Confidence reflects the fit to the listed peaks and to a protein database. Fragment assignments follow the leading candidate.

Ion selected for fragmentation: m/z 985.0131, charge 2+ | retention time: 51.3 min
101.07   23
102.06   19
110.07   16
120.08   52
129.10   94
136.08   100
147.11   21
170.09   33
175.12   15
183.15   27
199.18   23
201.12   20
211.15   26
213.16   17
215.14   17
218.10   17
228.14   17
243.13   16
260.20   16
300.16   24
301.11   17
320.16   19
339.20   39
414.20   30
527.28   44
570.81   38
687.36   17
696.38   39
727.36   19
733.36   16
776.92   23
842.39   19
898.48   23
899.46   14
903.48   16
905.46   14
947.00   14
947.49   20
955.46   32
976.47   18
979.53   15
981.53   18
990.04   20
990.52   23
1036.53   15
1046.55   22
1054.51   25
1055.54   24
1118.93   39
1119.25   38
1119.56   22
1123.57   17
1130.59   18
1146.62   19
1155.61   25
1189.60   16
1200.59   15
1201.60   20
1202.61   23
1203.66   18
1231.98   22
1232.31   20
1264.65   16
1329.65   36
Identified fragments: {"147.11": "y1 +K", "727.36": "y6", "842.39": "y7 +D", "955.46": "y8 +I", "1054.51": "y9 +V", "1201.60": "y10 +F", "1329.65": "y11 +Q", "527.28": "b5", "129.10": "y1-18", "1036.53": "y9-18", "898.48": "b8-17", "199.18": "a2", "301.11": "int. DNA", "414.20": "int. IDNA", "101.07": "immonium Q", "120.08": "immonium F", "136.08": "immonium Y", "1202.61": "y10 isotope"}
Ranked matches:
#1 IIDNAIQFVIDMNAYTK 99%
PTMs: none
Calculated mass: 1968.0026 Da
Organism: Methanococcus maripaludis
Observed mass: 1968.012 Da

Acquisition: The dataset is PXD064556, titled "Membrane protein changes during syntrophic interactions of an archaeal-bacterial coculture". The study covers Nitratidesulfovibrio vulgaris str. Hildenborough and Methanococcus maripaludis S2. Recorded for this sample: treatment: monoculture; material: whole cells; medium: CCMA medium, anaerobic, 37 °C; time: stationary phase. The proteins were cleaved with trypsin. Spectra from Orbitrap Exploris 480, fragmentation method HCD.